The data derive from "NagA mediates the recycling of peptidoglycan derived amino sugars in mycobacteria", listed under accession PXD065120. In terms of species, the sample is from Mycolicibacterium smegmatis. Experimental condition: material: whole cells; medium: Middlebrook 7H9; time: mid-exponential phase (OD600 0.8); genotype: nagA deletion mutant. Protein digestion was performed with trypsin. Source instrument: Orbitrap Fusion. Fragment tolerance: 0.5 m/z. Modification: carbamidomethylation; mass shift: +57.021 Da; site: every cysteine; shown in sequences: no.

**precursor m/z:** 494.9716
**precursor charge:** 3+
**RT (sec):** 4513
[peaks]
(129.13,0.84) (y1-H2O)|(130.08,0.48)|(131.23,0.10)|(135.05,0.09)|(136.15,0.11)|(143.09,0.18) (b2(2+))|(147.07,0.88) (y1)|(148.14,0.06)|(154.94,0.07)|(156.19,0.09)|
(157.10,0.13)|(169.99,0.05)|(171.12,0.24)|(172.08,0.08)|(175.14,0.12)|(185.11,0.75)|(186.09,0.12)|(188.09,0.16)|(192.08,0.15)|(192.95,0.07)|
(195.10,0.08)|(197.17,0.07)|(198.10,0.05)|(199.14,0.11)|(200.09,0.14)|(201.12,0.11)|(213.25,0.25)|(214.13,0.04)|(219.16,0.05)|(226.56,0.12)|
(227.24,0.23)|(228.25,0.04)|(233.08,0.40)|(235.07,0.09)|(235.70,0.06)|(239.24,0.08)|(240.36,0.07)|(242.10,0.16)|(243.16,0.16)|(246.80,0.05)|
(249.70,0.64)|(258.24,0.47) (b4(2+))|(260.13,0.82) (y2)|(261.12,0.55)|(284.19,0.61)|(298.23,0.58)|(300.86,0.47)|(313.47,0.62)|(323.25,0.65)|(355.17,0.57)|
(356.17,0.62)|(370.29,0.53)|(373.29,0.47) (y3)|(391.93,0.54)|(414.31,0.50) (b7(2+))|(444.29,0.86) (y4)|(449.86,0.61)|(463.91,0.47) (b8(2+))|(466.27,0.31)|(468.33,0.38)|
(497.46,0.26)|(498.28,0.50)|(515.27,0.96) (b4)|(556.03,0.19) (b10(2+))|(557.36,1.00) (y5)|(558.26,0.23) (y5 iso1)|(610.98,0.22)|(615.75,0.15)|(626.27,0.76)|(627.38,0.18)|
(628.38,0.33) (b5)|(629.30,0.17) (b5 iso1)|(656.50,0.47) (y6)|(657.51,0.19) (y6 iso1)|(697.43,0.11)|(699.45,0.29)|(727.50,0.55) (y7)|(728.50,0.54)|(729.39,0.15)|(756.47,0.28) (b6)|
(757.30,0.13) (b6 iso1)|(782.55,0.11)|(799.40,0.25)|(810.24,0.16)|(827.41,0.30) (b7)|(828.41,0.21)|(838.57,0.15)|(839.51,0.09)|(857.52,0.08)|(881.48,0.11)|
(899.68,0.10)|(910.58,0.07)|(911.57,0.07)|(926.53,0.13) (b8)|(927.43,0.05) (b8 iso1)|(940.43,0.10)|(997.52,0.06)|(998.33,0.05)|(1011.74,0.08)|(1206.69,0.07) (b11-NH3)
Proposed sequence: KRDDLQAVIALLK
Assignment confidence: very strong
Elemental formula: C66H119N19O19 | Share of listed intensity explained: 37% | Source protein: Nucleotide-binding protein MSMEG_1165 (MSMEG_1165, A0QRM0) | Organism: Mycolicibacterium smegmatis | Residues whose order the peaks leave open: K1-R2